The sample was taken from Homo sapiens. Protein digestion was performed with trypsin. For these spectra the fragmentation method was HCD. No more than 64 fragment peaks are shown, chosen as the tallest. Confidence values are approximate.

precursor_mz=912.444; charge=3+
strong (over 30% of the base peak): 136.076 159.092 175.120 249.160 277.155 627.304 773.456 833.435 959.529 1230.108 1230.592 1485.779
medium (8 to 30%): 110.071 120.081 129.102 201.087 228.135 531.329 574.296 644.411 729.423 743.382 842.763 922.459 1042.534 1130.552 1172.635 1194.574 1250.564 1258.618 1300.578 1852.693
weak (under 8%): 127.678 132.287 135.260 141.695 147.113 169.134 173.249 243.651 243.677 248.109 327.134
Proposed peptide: YLAEWMVHGYPSENVWELDLKR
Assignment confidence: 0.90
Other candidates: none found
Molecular formula: C127H183N31O35S
Calculated monoisotopic mass: 2734.3214 Da
Matched intensity: 66%
Backbone bonds with an ion: 9 of 21
Protein's organism: Homo sapiens
What each peak is: H immonium = 110.071; Y immonium = 136.076; W immonium = 159.092; y1 = 175.120; int. AE = 201.087; a2 = 249.160; b2 = 277.155; y4 = 531.329; y5 = 644.411; y12^2 = 743.382; y6 = 773.456; y7 = 959.529; y9 = 1172.635; y19^2 = 1194.574; y20^2 = 1230.108; b10 = 1250.564; y12 = 1485.779